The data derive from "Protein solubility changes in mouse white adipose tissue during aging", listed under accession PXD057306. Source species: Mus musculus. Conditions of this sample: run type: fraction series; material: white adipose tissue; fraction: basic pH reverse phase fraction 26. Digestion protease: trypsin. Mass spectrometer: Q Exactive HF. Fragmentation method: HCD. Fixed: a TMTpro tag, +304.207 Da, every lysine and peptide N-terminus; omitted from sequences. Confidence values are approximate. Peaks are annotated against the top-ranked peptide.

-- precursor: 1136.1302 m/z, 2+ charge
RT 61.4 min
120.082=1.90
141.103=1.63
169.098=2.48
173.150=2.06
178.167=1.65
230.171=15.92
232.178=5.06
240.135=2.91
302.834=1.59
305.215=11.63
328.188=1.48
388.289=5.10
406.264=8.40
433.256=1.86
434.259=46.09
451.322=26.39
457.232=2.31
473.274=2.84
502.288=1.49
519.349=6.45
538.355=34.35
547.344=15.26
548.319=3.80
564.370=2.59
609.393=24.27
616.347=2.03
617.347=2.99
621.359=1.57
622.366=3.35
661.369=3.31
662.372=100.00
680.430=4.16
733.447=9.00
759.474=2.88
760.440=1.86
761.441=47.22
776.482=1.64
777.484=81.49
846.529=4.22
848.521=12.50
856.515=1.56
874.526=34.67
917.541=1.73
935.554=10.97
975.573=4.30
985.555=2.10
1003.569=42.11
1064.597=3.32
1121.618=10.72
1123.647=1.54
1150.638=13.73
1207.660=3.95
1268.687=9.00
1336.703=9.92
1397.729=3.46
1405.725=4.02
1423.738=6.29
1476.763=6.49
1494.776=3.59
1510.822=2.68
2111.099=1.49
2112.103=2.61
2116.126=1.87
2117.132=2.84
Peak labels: {"Imm-F": 120.08, "internal AP-CO": 141.10, "internal AP": 169.10, "internal APA": 240.14, "cleaved tag": 305.22, "internal IDV": 328.19, "a1": 406.26, "b1": 434.26, "y1": 451.32, "internal DVLE": 457.23, "a2": 519.35, "y2": 538.36, "b2": 547.34, "y3": 609.39, "b3": 662.37, "y4": 680.43, "a4": 733.45, "y5-H2O": 759.47, "b4": 761.44, "y5": 777.48, "a5": 846.53, "y6": 848.52, "b5-H2O": 856.52, "b5": 874.53, "y7-H2O": 917.54, "y7": 935.55, "a6": 975.57, "b6-H2O": 985.56, "b6": 1003.57, "y8": 1064.60, "y9": 1121.62, "b7": 1150.64, "b8": 1207.66, "y10": 1268.69, "b9": 1336.70, "y11": 1397.73, "b10-H2O": 1405.73, "b10": 1423.74, "b11-H2O": 1476.76, "b11": 1494.78, "y12": 1510.82}
Peptide: EIDVLEFGESAPAASK
Confidence: confident, 99%
Modified residues: only the fixed ones; Precursor mass error: +7.4 ppm; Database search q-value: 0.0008; From protein: Paralemmin-1 (Palm, Q9Z0P4); Protein positions: 94-109; Stretches of unproven order: none